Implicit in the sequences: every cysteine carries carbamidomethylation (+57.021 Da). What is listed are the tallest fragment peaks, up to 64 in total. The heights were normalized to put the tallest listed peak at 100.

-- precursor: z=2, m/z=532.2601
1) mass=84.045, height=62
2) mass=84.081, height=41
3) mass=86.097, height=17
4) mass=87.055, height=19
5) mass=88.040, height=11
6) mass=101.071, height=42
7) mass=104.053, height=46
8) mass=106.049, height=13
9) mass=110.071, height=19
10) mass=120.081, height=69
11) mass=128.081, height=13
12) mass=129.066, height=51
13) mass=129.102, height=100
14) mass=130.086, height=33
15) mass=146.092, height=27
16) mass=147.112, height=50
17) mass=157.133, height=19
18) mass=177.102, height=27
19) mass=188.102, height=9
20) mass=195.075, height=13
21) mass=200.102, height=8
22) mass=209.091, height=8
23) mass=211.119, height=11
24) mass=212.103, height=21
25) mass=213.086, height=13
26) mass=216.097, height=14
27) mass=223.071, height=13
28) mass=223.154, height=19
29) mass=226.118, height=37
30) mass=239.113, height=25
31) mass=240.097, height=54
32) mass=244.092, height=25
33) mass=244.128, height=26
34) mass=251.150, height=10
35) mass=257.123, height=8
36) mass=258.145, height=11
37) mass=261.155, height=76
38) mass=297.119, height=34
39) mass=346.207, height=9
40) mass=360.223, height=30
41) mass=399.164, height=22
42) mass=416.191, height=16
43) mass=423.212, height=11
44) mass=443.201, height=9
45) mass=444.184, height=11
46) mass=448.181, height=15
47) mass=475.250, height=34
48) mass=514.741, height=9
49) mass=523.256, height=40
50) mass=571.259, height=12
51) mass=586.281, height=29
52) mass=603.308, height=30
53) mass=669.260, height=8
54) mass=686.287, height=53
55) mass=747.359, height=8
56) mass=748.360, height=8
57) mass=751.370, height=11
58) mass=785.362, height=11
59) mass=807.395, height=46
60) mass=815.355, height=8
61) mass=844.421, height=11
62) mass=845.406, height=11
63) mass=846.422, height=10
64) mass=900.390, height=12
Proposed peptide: QQGFQDVNK (99%)
Mods: none | Chemical formula: C45H70N14O16 | Theoretical neutral mass: 1062.5094 Da | Error: -3.5 ppm | Matched intensity: 64% | Backbone bonds with an ion: 6 of 8 | Source protein: Sciellin (Scel, Q9EQG3) | Location: 26-34 | Observed mass: 1062.506 Da
Marked peaks:
1) mass=84.045, height=62 [Imm-Q-NH3]
2) mass=84.081, height=41 [Imm-K-NH3]
3) mass=86.097, height=17 [?]
4) mass=87.055, height=19 [Imm-N]
5) mass=88.040, height=11 [Imm-D]
6) mass=101.071, height=42 [a_1]
7) mass=104.053, height=46 [?]
8) mass=106.049, height=13 [?]
9) mass=110.071, height=19 [?]
10) mass=120.081, height=69 [Imm-F]
11) mass=128.081, height=13 [?]
12) mass=129.066, height=51 [?]
13) mass=129.102, height=100 [y_1-H2O]
14) mass=130.086, height=33 [y_1-NH3]
15) mass=146.092, height=27 [?]
16) mass=147.112, height=50 [y_1]
17) mass=157.133, height=19 [?]
18) mass=177.102, height=27 [?]
19) mass=188.102, height=9 [?]
20) mass=195.075, height=13 [?]
21) mass=200.102, height=8 [?]
22) mass=209.091, height=8 [?]
23) mass=211.119, height=11 [?]
24) mass=212.103, height=21 [?]
25) mass=213.086, height=13 [?]
26) mass=216.097, height=14 [int. QD-CO]
27) mass=223.071, height=13 [?]
28) mass=223.154, height=19 [?]
29) mass=226.118, height=37 [?]
30) mass=239.113, height=25 [b_2-H2O]
31) mass=240.097, height=54 [b_2-NH3]
32) mass=244.092, height=25 [int. QD]
33) mass=244.128, height=26 [y_2-NH3]
34) mass=251.150, height=10 [?]
35) mass=257.123, height=8 [b_2]
36) mass=258.145, height=11 [?]
37) mass=261.155, height=76 [y_2]
38) mass=297.119, height=34 [b_3-NH3]
39) mass=346.207, height=9 [?]
40) mass=360.223, height=30 [y_3]
41) mass=399.164, height=22 [?]
42) mass=416.191, height=16 [?]
43) mass=423.212, height=11 [?]
44) mass=443.201, height=9 [b_4-H2O]
45) mass=444.184, height=11 [b_4-NH3]
46) mass=448.181, height=15 [int. GFQD]
47) mass=475.250, height=34 [y_4]
48) mass=514.741, height=9 [?]
49) mass=523.256, height=40 [parent-H2O(2+)]
50) mass=571.259, height=12 [b_5-H2O]
51) mass=586.281, height=29 [y_5-NH3]
52) mass=603.308, height=30 [y_5]
53) mass=669.260, height=8 [?]
54) mass=686.287, height=53 [b_6-H2O]
55) mass=747.359, height=8 [?]
56) mass=748.360, height=8 [?]
57) mass=751.370, height=11 [?]
58) mass=785.362, height=11 [b_7-H2O]
59) mass=807.395, height=46 [y_7]
60) mass=815.355, height=8 [?]
61) mass=844.421, height=11 [?]
62) mass=845.406, height=11 [?]
63) mass=846.422, height=10 [?]
64) mass=900.390, height=12 [?]

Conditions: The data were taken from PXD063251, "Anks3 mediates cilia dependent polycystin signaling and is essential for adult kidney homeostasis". Sample organism: Mus musculus. The sample: strain: Pkd1 flox/flox; Pax8rtTA; TetOCre; material: primary kidney cell culture; extract: anti-Anks3 immunoprecipitate, 75 kDa gel band. enzyme=trypsin. Spectra were acquired on Q Exactive Plus.